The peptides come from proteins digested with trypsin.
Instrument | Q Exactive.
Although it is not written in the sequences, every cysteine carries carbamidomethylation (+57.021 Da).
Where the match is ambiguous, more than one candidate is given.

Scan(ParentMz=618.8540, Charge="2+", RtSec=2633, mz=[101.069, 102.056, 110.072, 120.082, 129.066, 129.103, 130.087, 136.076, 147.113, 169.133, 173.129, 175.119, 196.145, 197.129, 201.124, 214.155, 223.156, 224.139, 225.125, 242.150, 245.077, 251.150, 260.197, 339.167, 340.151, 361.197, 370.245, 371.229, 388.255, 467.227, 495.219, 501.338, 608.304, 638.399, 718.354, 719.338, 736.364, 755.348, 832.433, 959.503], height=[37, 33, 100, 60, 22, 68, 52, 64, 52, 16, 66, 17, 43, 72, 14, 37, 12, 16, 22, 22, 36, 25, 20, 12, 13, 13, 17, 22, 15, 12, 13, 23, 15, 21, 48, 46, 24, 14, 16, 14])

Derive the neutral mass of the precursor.
A neutral mass of 1235.693 Da follows from (m/z − 1.00728) × 2.

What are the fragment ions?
[(101.069, "a1"), (102.056, "imm. E"), (110.072, "imm. H"), (129.103, "y1-H2O"), (130.087, "y1-NH3"), (147.113, "y1"), (214.155, "a2"), (223.156, "internal-LH-CO"), (224.139, "b2-H2O"), (225.125, "b2-NH3"), (242.150, "b2"), (245.077, "internal-DE"), (251.150, "internal-LH"), (260.197, "y2"), (339.167, "b3-H2O"), (340.151, "b3-NH3"), (370.245, "y3-H2O"), (371.229, "y3-NH3"), (388.255, "y3"), (495.219, "internal-DELH"), (501.338, "y4"), (638.399, "y5"), (718.354, "b6-H2O"), (719.338, "b6-NH3"), (736.364, "b6"), (959.503, "b8-H2O")]

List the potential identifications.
{"QLDELHLQIK": "almost certain"}

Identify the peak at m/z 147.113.
At m/z 147.113 the ion is y1, which denotes the last residue (K), charge 1+.

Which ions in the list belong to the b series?
b2 and b6.